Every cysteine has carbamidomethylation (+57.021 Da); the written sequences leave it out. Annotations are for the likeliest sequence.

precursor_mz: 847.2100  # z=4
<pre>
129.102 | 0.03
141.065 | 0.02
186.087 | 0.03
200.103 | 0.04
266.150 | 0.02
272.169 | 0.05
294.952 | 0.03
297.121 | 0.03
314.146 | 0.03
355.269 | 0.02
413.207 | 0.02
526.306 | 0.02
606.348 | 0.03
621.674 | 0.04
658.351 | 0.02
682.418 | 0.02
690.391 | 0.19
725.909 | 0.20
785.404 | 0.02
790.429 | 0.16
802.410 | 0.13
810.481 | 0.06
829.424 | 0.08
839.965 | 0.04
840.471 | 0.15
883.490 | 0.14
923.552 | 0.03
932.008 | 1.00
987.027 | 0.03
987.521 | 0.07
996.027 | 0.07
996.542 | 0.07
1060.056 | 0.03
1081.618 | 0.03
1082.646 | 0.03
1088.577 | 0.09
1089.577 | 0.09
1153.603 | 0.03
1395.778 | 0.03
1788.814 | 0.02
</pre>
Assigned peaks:
internal QG	186.09
internal AQ	200.10
internal QGQ	314.15
b3	355.27
y11++	606.35
y18+++	621.67
b7	682.42
y13++	690.39
y14++	725.91
y7	790.43
b17-NH3++	802.41
b8	810.48
y16++	839.97
y17++	883.49
b9	923.55
y18++	932.01
y19-H2O++	987.03
y30+++	987.52
y19++	996.03
y21++	1060.06
b11	1081.62
y22++	1088.58
b15	1395.78
Match: KILAAQGQLSAQ[+0.9840]GGAQPSVEAPAAPRPTATQLTR (0.75); alternatively KILAAQGQLSAQGGAQPSVEAPAAPRPTATQLTR as its M+1 isotope (0.15)
Neutral mass: 3384.811 Da

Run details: Organism(s): Homo sapiens. The enzyme used for digestion was trypsin. Fragmentation used: HCD.